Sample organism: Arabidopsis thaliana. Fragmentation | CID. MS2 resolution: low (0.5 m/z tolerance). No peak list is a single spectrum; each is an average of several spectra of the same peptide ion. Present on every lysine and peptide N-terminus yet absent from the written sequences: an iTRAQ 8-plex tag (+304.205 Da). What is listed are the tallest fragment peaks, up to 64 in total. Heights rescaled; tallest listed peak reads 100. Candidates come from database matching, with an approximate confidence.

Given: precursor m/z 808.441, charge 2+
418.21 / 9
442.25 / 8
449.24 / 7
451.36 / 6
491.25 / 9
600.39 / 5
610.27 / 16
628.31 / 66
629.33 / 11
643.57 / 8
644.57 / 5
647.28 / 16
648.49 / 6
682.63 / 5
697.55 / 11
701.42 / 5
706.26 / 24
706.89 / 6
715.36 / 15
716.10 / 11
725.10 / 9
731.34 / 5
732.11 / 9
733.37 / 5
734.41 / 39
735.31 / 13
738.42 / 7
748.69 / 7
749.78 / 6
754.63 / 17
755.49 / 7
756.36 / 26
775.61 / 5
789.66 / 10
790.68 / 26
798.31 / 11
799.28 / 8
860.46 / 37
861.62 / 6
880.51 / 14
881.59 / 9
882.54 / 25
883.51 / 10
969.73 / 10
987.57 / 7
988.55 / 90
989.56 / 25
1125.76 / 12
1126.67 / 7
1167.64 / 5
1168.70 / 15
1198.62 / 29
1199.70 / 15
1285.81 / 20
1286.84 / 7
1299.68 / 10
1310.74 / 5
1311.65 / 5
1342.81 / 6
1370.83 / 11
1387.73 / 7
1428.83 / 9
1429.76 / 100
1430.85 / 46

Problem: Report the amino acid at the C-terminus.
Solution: Residue: alanine (A).

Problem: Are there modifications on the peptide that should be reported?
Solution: No, nothing to report.

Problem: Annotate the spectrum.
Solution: 418.21 y5, 628.31 y7, 756.36 y8, 491.25 b1, 647.28 b3, 860.46 b5, 988.55 b6, 1198.62 b8, 1285.81 b9, 1342.81 b10, 1429.76 b11, 610.27 y7-H2O, 738.42 y8-H2O, 733.37 a4, 861.62 b5 13C, 989.56 b6 13C, 1199.70 b8 13C, 1286.84 b9 13C, 1430.85 b11 13C

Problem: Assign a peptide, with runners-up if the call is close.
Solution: WGVNVQPLSGSPA
Estimated probability: 99%
Other contenders: none found

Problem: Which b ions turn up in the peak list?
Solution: b1, b3, b5, b6, b8, b9, b10 and b11.

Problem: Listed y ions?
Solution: y5, y7 and y8.

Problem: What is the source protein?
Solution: Serine hydroxymethyltransferase 3, chloroplastic (SHM3, Q94JQ3), residues 168 to 180 (shared; other genes: 1).

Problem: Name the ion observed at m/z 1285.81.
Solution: It is b9 at m/z 1285.81: the first 9 residues (WGVNVQPLS), charge 1+.